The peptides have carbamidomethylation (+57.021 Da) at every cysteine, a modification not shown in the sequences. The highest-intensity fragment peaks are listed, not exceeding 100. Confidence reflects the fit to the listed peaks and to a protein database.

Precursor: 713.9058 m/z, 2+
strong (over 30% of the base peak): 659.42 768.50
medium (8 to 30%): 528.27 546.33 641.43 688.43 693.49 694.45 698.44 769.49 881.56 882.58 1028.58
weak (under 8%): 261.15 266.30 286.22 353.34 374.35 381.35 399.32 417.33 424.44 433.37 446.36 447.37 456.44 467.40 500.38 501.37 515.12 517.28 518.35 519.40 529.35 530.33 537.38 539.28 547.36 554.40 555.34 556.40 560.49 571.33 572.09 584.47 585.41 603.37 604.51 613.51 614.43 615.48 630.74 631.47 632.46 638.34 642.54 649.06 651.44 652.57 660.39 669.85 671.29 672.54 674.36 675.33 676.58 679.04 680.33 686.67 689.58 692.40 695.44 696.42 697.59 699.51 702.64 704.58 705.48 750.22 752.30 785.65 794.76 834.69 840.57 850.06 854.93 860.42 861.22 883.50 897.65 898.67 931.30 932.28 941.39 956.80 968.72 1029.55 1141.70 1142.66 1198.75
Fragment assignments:
768.50,y(8)
659.42,b(6)
769.49,y(8) 13C
881.56,y(9)
1028.58,y(10)
546.33,b(5)
698.44,b(7)-H2O
528.27,b(5)-H2O
693.49,y(7)-H2O
641.43,b(6)-H2O
688.43,a(7)
882.58,y(9) 13C
660.39,b(6) 13C
631.47,a(6)
1029.55,y(10) 13C
571.33,y(11)++
614.43,y(6)
381.35,b(4)-H2O
1141.70,y(11)
286.22,b(3)
699.51,b(7)-H2O 13C
518.35,a(5)
547.36,b(5) 13C
399.32,b(4)
517.28,y(5)
1142.66,y(11) 13C
446.36,y(4)
615.48,y(6) 13C
642.54,b(6)-H2O 13C
Hits: {"EGVIFIGPPASAIR": 0.99}
Modifications: none | Chemical formula: C66H107N17O18 | Intensity explained: 69% | Cleavages seen: 7 of 13 | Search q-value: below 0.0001 | Measured neutral mass: 1425.797 Da | Order taken from the database: E1-V3, G7-P8, S11-R14

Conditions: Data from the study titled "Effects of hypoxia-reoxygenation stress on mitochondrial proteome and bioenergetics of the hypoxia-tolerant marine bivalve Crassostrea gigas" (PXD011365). The sample was obtained from Magallana gigas. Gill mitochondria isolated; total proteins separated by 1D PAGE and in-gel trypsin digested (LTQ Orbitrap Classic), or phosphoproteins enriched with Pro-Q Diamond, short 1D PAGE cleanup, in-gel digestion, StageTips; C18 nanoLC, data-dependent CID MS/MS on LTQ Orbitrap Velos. Conditions of this sample: material: gill mitochondria; extract: phosphoprotein-enriched mitochondrial proteins. Protein digestion was performed with trypsin. Low-resolution MS/MS; allow 0.5 m/z on fragment masses.